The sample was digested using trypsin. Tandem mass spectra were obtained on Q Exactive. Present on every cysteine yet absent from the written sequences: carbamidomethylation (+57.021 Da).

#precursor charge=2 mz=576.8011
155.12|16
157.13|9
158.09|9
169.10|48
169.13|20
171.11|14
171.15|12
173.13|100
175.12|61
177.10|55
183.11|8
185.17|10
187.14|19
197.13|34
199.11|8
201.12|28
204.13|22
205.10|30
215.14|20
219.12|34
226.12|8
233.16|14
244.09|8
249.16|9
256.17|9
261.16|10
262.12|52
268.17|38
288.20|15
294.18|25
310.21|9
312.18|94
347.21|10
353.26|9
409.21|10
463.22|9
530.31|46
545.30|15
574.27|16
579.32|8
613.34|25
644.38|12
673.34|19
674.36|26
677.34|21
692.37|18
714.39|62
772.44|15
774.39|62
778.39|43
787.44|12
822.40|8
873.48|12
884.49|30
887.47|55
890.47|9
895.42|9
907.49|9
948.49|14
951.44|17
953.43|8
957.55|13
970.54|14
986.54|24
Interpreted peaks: 158.09 y(1)-NH3, 175.12 y(1), 177.10 a(2), 205.10 b(2), 262.12 b(3), 288.20 y(2), 530.31 y(5), 613.34 y(6)-CH4SO, 677.34 y(6), 714.39 y(7)-CH4SO, 778.39 y(7), 884.49 y(9)-CH4SO, 948.49 y(9)
Candidates:
1. GFGLTM(+15.99)GNALR | firm
Modifications: oxidation on M6
Formula: C49H81N15O15S
Calculated mass: 1151.5757 Da
Backbone bonds with an ion: 7 of 10
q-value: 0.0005
Precursor neutral mass: 1151.588 Da